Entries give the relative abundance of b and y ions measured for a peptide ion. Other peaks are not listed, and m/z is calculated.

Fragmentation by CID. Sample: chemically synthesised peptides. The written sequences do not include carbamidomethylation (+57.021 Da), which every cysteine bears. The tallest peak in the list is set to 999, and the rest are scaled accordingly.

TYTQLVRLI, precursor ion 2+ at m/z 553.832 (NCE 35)
245.186 249 y2
265.118 320 b2
307.223 1 y5(2+)
366.166 97 b3
371.253 12 y6(2+)
401.287 999 y3
421.777 474 y7(2+)
431.743 487 b7(2+)
488.285 748 b8(2+)
494.225 91 b4
500.355 822 y4
503.308 34 y8(2+)
607.309 333 b5
613.440 420 y5
706.377 390 b6
741.498 292 y6
842.546 872 y7
862.478 603 b7
975.562 242 b8
1005.609 3 y8

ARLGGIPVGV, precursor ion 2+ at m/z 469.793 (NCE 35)
175.108 166 y2
228.140 14 b5(2+)
228.146 14 b2
274.176 9 y3
333.208 95 b7(2+)
341.230 12 b3
371.229 901 y4
382.742 124 b8(2+)
398.251 15 b4
411.253 303 b9(2+)
455.272 10 b5
484.313 8 y5
541.334 6 y6
568.357 999 b6
598.356 5 y7
665.409 12 b7
711.440 25 y8
764.478 445 b8
821.499 74 b9
867.541 1 y9

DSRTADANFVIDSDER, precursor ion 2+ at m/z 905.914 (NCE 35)
304.162 149 y2
359.167 10 b3
416.183 4 b8(2+)
419.188 1 y3
460.215 4 b4
489.717 7 b9(2+)
506.221 172 y4
531.252 102 b5
539.252 1 b10(2+)
547.759 3 y9(2+)
583.278 2 y10(2+)
621.247 20 y5
646.279 267 b6
717.316 17 b7
726.834 1 y13(2+)
734.332 19 y6
754.337 1 b14(2+)
831.359 18 b8
833.400 20 y7
848.400 999 y15(2+)
978.428 10 b9
980.468 13 y8
1077.496 25 b10
1094.511 18 y9
1165.548 298 y10
1190.580 63 b11
1280.575 14 y11
1305.607 198 b12
1351.612 15 y12
1392.639 57 b13
1452.660 12 y13
1507.666 179 b14
1636.708 25 b15

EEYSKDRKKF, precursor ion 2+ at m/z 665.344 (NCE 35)
259.092 21 b2
294.181 93 y2
411.253 14 y6(2+)
422.156 36 b3
422.276 36 y3
454.709 100 b7(2+)
454.769 100 y7(2+)
509.188 49 b4
518.757 24 b8(2+)
536.301 294 y8(2+)
578.377 357 y4
582.804 999 b9(2+)
600.822 96 y9(2+)
637.283 14 b5
693.404 169 y5
752.310 126 b6
821.499 35 y6
908.411 180 b7
908.531 180 y7
1036.506 154 b8
1071.595 55 y8
1164.601 5 b9